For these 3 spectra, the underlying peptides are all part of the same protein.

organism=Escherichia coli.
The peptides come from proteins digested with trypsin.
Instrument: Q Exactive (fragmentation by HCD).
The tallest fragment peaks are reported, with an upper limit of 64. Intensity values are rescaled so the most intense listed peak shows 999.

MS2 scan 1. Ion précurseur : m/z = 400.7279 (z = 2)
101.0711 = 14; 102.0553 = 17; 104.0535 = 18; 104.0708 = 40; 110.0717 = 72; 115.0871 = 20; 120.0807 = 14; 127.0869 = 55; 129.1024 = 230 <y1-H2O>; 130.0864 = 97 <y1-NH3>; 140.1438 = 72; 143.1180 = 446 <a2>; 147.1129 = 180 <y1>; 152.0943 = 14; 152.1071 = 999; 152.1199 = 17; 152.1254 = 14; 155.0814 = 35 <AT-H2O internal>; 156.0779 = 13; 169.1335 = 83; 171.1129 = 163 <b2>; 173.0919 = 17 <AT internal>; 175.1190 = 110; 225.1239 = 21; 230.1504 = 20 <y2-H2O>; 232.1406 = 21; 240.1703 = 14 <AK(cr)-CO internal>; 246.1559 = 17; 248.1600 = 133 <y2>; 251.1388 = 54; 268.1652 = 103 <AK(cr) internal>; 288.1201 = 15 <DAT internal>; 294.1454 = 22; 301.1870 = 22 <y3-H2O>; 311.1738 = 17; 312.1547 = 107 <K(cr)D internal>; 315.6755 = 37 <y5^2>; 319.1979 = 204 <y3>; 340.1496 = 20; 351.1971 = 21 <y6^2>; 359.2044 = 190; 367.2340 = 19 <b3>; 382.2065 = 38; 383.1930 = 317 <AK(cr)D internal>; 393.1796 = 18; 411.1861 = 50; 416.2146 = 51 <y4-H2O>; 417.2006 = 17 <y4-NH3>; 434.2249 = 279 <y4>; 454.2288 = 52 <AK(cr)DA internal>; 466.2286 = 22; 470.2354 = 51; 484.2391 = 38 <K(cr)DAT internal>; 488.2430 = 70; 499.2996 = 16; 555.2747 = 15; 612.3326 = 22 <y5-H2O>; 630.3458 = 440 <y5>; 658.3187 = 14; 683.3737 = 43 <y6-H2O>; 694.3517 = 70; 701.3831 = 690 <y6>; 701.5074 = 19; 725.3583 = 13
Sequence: VAK(cr)DATK
Reliability: secure, 99%

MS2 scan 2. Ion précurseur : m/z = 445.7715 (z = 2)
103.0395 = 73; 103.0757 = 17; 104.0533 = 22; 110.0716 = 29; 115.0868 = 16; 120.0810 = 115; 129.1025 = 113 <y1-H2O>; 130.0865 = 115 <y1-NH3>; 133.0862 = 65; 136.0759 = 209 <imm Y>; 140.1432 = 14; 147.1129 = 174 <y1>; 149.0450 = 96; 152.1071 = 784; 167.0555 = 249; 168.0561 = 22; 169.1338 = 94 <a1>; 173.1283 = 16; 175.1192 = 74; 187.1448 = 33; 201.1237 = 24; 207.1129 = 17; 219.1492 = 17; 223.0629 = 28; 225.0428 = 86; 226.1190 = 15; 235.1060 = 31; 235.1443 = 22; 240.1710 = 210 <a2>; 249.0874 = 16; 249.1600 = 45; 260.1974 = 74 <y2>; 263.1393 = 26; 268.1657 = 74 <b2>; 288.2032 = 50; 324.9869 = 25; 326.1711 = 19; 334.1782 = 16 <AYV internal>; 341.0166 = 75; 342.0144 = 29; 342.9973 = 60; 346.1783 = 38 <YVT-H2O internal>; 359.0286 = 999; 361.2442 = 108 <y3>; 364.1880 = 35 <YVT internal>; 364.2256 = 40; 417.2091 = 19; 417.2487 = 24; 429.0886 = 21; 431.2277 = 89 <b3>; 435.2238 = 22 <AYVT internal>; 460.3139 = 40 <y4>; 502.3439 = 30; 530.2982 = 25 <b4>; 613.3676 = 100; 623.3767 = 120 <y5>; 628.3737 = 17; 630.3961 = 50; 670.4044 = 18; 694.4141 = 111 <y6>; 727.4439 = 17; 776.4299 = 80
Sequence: K(cr)AYVTLK
Reliability: secure, 99%

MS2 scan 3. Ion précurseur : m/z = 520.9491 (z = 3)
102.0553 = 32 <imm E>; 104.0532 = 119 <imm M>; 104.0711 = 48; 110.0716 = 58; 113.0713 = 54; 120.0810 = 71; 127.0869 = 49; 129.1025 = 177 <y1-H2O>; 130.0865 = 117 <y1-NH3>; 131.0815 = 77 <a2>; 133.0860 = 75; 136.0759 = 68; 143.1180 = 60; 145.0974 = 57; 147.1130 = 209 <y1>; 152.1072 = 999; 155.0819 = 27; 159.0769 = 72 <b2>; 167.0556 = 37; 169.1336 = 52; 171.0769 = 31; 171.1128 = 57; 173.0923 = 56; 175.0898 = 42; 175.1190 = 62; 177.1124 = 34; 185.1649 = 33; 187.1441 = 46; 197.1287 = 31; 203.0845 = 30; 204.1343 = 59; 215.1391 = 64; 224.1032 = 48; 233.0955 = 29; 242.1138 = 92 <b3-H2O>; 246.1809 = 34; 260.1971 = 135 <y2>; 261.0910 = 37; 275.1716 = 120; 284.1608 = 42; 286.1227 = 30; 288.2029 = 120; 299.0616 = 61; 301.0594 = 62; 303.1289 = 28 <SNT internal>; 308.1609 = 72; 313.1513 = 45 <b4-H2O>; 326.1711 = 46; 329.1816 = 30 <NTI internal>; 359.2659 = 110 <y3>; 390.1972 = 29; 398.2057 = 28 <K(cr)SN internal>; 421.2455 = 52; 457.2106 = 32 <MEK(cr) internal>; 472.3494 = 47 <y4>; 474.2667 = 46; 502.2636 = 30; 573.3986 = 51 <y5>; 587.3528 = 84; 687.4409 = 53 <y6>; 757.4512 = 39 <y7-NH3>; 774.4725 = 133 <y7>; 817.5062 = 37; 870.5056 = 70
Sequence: ASTAMEK(cr)SNTIVLK
Reliability: secure, 99%

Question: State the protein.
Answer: Large ribosomal subunit protein uL23 (rplW, P0ADZ2).

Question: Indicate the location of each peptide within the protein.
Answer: ASTAMEKSNTIVLK (20-33), VAKDATK (34-40), KAYVTLK (82-88).

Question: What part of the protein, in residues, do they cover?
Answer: Covered: 28 of 100 residues = 28%.